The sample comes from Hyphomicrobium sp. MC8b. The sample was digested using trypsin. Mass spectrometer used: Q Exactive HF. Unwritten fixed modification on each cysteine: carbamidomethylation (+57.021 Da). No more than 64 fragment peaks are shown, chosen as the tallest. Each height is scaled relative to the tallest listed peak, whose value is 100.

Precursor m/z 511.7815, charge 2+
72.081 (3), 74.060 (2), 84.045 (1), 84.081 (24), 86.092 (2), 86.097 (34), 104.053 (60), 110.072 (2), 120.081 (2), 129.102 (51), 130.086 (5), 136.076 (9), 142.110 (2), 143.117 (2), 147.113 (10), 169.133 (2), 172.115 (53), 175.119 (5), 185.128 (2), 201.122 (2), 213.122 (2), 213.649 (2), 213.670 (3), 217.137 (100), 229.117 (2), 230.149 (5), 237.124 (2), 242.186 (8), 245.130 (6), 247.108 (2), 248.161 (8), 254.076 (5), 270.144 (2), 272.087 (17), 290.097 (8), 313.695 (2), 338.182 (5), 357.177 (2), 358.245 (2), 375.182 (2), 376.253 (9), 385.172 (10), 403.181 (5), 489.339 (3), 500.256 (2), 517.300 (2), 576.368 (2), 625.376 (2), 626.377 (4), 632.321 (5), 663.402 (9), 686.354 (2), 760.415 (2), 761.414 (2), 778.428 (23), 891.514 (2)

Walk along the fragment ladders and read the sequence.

The precursor appears at m/z 511.7815 with charge 2+; its neutral mass is 1021.548 Da.

y series from the C-terminal end, starting value H2O + H+ (19.018):
y1 147.113: +128.095 = K
y2 248.161: +101.048 = T
y3 376.253: +128.092 = K
y4 489.339: +113.086 = L/I
y5 576.368: +87.029 = S
y6 663.402: +87.034 = S
y7 778.428: +115.026 = D
y8 891.514: +113.086 = L/I
From: last y ion; to: whole peptide (MH+); difference: 131.04 = M

Record: peptide MIDSSLKTK, matched; mass 1021.548 Da, calculated. The masses do not tell L from I, so that choice is not read from the ladders.

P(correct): 99%
Peak assignments:
217.137 → a2
104.053 → M immonium
129.102 → y1-H2O
86.097 → L/I immonium
84.081 → K-NH3 immonium
778.428 → y7
272.087 → internal-DSS-H2O
147.113 → y1
376.253 → y3
663.402 → y6
248.161 → y2
242.186 → internal-LK
290.097 → internal-DSS
245.130 → b2
230.149 → y2-H2O
403.181 → internal-IDSS
130.086 → y1-NH3
489.339 → y4
891.514 → y8
576.368 → y5
229.117 → internal-ID
201.122 → internal-SL
358.245 → y3-H2O
74.060 → T immonium
760.415 → y7-H2O